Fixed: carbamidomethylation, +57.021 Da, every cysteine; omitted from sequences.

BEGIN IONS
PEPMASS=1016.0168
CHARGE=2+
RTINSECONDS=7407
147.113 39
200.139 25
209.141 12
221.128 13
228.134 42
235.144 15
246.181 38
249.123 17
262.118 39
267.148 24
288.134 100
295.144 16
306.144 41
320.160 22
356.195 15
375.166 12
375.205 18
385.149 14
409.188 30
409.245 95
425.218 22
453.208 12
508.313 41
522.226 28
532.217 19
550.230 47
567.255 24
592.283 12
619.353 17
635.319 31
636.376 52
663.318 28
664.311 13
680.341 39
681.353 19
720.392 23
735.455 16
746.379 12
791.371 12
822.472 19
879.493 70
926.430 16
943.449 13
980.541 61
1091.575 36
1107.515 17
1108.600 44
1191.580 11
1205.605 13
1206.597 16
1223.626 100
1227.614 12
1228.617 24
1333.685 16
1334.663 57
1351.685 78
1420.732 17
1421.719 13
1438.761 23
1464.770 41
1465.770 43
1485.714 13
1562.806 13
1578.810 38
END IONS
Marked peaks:
147.113 → y1+
246.181 → y2+
409.245 → y3+
508.313 → y4+
636.376 → y5+
822.472 → y7+
879.493 → y8+
980.541 → y9+
1108.600 → y10+
1223.626 → y11+
1351.685 → y12+
1464.770 → y13+
1578.810 → y14+
306.144 → b3+
567.255 → b5+
680.341 → b6+
1091.575 → y10-NH3+
1205.605 → y11-H2O+
1206.597 → y11-NH3+
1333.685 → y12-H2O+
1334.663 → y12-NH3+
288.134 → b3-H2O+
550.230 → b5-NH3+
663.318 → b6-NH3+
791.371 → b7-NH3+
200.139 → NL-CO internal
228.134 → NL internal
262.118 → FN internal
267.148 → FF-CO internal
295.144 → FF internal
356.195 → NLQ internal
375.205 → FNL internal
409.188 → FFN internal
1465.770 → y13+ isotope
What it could be:
  ASFFNLQDQTGSVQVYVK 99%
Mods: none
Molecular formula: C92H139N23O29
Share of listed intensity explained: 74%
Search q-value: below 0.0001
Protein match: Lysine--tRNA ligase (lysS, Q6MKP9)
Residues: 86-103
Species: Bdellovibrio bacteriovorus

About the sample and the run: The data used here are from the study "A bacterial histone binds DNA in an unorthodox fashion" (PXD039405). The sample: organism: Bdellovibrio bacteriovorus; material: cells; extract: whole cell extract; method: Q Exactive, HCD, 120 min gradient. The enzyme used for digestion was trypsin. Fragmented by HCD.